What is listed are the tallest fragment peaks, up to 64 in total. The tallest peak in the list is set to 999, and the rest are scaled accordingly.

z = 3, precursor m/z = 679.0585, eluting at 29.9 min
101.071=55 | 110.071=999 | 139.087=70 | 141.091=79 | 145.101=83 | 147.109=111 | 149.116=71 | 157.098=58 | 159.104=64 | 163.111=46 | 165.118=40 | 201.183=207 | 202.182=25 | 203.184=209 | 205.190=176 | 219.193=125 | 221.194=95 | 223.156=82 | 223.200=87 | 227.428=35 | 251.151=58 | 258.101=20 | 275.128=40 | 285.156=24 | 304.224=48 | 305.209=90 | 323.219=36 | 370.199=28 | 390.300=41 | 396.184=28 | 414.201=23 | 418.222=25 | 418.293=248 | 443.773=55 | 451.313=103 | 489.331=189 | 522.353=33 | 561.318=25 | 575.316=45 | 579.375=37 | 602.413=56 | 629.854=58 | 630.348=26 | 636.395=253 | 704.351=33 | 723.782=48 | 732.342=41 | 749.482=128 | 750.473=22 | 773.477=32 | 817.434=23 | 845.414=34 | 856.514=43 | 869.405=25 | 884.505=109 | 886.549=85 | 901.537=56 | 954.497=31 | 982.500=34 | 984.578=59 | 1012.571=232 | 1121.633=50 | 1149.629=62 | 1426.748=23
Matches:
#1 (+304.21)-LAID(-18.01)GQQHHLGGAK(+304.21) [85%]
#2 another sequence or form [15%]
Modified residues: an iTRAQ 8-plex tag on the N-terminus, dehydration on D4 and an iTRAQ 8-plex tag on K14
Chemical formula: C76[13C]14H147N27[15N]2O24
Calculated monoisotopic mass: 2034.1584 Da
Mass error: -2.3 ppm
Observed mass: 2034.154 Da
Stretches of unproven order: D4-Q6
Peak assignments: 101.07: imm Q, 110.07: imm H, 223.16: internal HL-CO, 251.15: internal HL, 305.21: intact tag, 390.30: a1, 396.18: internal ID(-18.01)GQ, 418.29: b1, 443.77: y6²⁺, 451.31: y1, 489.33: b2, 522.35: y2, 575.32: b8²⁺, 579.38: y3, 602.41: b3, 636.40: y4, 749.48: y5, 856.51: a6, 884.51: b6, 886.55: y6, 984.58: a7, 1012.57: b7, 1121.63: a8, 1149.63: b8

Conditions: The sample was taken from Capra hircus. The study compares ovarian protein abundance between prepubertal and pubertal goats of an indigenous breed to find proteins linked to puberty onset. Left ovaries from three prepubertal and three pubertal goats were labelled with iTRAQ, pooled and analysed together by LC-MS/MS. Recorded for this sample: strain: Anhui white goat; material: ovary; itraq mix: prepubertal and pubertal ovaries. Digestion of the proteins employed trypsin. Spectra were acquired on Q Exactive HF.